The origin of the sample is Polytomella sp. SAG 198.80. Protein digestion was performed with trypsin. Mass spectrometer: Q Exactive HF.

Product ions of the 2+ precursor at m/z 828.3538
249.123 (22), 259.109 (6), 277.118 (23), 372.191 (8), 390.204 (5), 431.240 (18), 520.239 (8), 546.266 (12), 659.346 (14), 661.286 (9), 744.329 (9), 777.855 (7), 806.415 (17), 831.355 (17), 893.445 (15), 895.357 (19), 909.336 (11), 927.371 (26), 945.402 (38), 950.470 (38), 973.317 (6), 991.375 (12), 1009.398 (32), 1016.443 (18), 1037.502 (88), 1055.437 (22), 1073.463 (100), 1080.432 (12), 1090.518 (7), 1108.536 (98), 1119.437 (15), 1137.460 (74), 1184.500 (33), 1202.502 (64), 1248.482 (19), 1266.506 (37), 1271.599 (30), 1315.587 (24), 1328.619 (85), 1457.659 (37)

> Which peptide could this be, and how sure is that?
* EFLEGANSM[Oxidation]DDHFK (prob. 0.99)

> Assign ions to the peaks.
249.123 → a2
259.109 → b2-H2O
277.118 → b2
372.191 → b3-H2O
390.204 → b3
431.240 → y3
546.266 → y4
661.286 → y5
744.329 → b7-NH3
831.355 → b8-NH3
895.357 → y7
945.402 → y8-CH4SO
1009.398 → y8
1016.443 → y9-CH4SO
1073.463 → y10-CH4SO
1080.432 → y9
1119.437 → y10-H2O
1137.460 → y10
1202.502 → y11-CH4SO
1248.482 → y11-H2O
1266.506 → y11
1315.587 → y12-CH4SO

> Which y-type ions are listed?
y3, y4, y5, y7, y8, y9, y10 and y11.

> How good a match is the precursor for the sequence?
Calculated m/z 828.3539 implies an error of -0.2 ppm.

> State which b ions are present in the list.
b2 and b3.

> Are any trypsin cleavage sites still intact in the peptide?
Missed sites: 0.